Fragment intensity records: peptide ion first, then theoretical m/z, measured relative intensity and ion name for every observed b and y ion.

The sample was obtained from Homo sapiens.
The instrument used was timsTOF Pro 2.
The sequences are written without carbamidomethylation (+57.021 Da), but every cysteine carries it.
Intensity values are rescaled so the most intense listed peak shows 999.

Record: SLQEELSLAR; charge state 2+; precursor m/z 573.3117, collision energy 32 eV
	329.182: 999 (b_3)
	446.272: 737 (y_4)
	458.225: 966 (b_4)
	559.356: 426 (y_5)
	688.399: 540 (y_6)
	817.441: 426 (y_7)
	945.500: 753 (y_8)

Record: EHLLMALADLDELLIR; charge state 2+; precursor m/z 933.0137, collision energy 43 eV
	267.109: 721 (b_2)
	380.193: 999 (b_3)
	401.287: 235 (y_3)
	493.277: 348 (b_4)
	514.371: 261 (y_4)
	624.317: 534 (b_5)
	643.414: 308 (y_5)
	695.354: 113 (b_6)
	758.441: 52 (y_6)
	808.439: 326 (b_7)
	871.525: 256 (y_7)
	879.476: 182 (b_8)
	986.552: 265 (y_8)
	994.503: 187 (b_9)
	1057.589: 473 (y_9)
	1107.587: 96 (b_10)
	1170.673: 295 (y_10)
	1222.614: 139 (b_11)
	1241.710: 613 (y_11)
	1372.750: 252 (y_12)
	1485.834: 291 (y_13)
	1598.919: 43 (y_14)

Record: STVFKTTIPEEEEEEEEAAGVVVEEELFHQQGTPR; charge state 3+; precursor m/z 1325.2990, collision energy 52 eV
	430.241: 282 (y_4)
	563.319: 563 (b_5)
	686.358: 640 (y_6)
	823.417: 563 (y_7)
	878.498: 640 (b_8)
	912.966: 999 (y_16^2+)
	1104.594: 282 (b_10)
	1548.699: 615 (y_27^2+)

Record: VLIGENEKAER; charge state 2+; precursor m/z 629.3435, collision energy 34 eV
	375.199: 655 (y_3)
	503.294: 180 (y_4)
	632.336: 401 (y_5)
	746.379: 336 (y_6)
	755.393: 106 (b_7)
	875.422: 82 (y_7)
	932.443: 999 (y_8)
	1045.527: 401 (y_9)

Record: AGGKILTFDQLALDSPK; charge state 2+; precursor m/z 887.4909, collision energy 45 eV
	244.166: 794 (y_2)
	314.182: 196 (b_4)
	331.198: 458 (y_3)
	427.266: 999 (b_5)
	446.225: 187 (y_4)
	540.350: 812 (b_6)
	559.309: 392 (y_5)
	630.346: 458 (y_6)
	641.398: 308 (b_7)
	743.430: 196 (y_7)
	788.466: 271 (b_8)
	871.488: 336 (y_8)
	986.515: 280 (y_9)
	1133.584: 243 (y_10)
	1234.631: 355 (y_11)
	1328.757: 224 (b_13)
	1347.715: 392 (y_12)
	1443.784: 364 (b_14)
	1460.800: 616 (y_13)
	1530.816: 103 (b_15)
	1645.916: 233 (y_15)

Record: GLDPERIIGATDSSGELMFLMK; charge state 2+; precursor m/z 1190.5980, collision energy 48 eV
	538.306: 615 (y_4)
	668.336: 563 (b_6)
	782.430: 999 (y_6)
	894.504: 615 (b_8)
	968.494: 640 (y_8)
	1123.611: 768 (b_11)
	1142.558: 256 (y_10)
	1238.638: 256 (b_12)
	1598.766: 256 (b_16)

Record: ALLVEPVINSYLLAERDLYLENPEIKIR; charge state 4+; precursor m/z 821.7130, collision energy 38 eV
	288.203: 509 (y_2)
	298.213: 869 (b_3)
	378.242: 999 (y_6^2+)
	397.281: 539 (b_4)
	435.264: 290 (y_7^2+)
	499.785: 450 (y_8^2+)
	526.324: 320 (b_5)
	529.382: 370 (y_4)
	556.327: 110 (y_9^2+)
	637.859: 569 (y_10^2+)
	658.425: 110 (y_5)
	694.401: 280 (y_11^2+)
	722.445: 669 (b_7)
	755.477: 480 (y_6)
	869.520: 110 (y_7)
	930.005: 210 (y_15^2+)
	986.547: 470 (y_16^2+)
	998.563: 529 (y_8)
	1005.567: 100 (b_18^2+)
	1036.604: 110 (b_10)
	1043.089: 100 (y_17^2+)
	1111.647: 100 (y_9)
	1124.620: 440 (y_18^2+)
	1168.136: 529 (y_19^2+)
	1225.158: 470 (y_20^2+)
	1281.700: 160 (y_21^2+)
	1331.234: 210 (y_22^2+)
	1379.760: 270 (y_23^2+)

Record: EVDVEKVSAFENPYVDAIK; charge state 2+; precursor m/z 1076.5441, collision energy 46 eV
	572.256: 999 (b_5)
	799.420: 537 (b_7)
	805.445: 444 (y_7)
	919.488: 888 (y_8)
	1266.636: 407 (y_11)
	1347.643: 185 (b_12)
	1353.668: 240 (y_12)
	1452.737: 259 (y_13)

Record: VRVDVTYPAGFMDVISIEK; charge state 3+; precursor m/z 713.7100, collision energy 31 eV
	276.155: 357 (y_2)
	389.239: 495 (y_3)
	465.756: 479 (b_8^2+)
	476.271: 325 (y_4)
	529.785: 211 (b_10^2+)
	541.284: 422 (y_9^2+)
	569.341: 309 (b_5)
	569.794: 219 (y_10^2+)
	589.356: 106 (y_5)
	603.319: 390 (b_11^2+)
	653.839: 999 (y_12^2+)
	670.388: 487 (b_6)
	688.424: 276 (y_6)
	726.353: 430 (b_13^2+)
	735.371: 747 (y_13^2+)
	803.451: 382 (y_7)
	833.452: 877 (b_7)
	934.491: 374 (y_8)
	1001.541: 439 (b_9)
	1058.563: 89 (b_10)
	1081.560: 187 (y_9)
	1138.581: 309 (y_10)
	1205.631: 89 (b_11)
	1209.618: 292 (y_11)
	1306.671: 89 (y_12)

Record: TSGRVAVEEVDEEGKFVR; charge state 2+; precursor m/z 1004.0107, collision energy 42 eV
	606.372: 999 (y_5)
	735.415: 840 (y_6)
	864.457: 460 (y_7)
	1401.649: 349 (b_13)
	1605.812: 317 (y_14)

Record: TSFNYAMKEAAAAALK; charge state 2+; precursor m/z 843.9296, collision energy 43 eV
	331.234: 186 (y_3)
	336.155: 694 (b_3)
	402.271: 508 (y_4)
	450.198: 372 (b_4)
	473.308: 440 (y_5)
	544.345: 999 (y_6)
	613.262: 406 (b_5)
	615.382: 863 (y_7)
	684.299: 372 (b_6)
	744.425: 186 (y_8)
	815.339: 169 (b_7)
	872.520: 762 (y_9)
	1003.560: 203 (y_10)
	1072.477: 559 (b_9)
	1074.598: 406 (y_11)
	1285.588: 694 (b_12)
	1351.704: 372 (y_13)

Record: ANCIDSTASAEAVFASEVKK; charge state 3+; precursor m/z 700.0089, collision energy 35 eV
	186.087: 415 (b_2)
	275.208: 506 (y_2)
	346.118: 454 (b_3)
	374.276: 688 (y_3)
	404.732: 856 (y_7^2+)
	489.785: 493 (y_9^2+)
	503.319: 415 (y_4)
	574.229: 661 (b_5)
	590.351: 584 (y_5)
	633.340: 636 (y_12^2+)
	661.261: 597 (b_6)
	661.388: 753 (y_6)
	668.859: 597 (y_13^2+)
	762.309: 130 (b_7)
	808.456: 726 (y_7)
	820.412: 260 (y_16^2+)
	833.346: 337 (b_8)
	876.954: 999 (y_17^2+)
	907.525: 130 (y_8)
	978.562: 272 (y_9)
	1107.604: 532 (y_10)
	1178.642: 130 (y_11)
	1265.674: 311 (y_12)
	1336.711: 143 (y_13)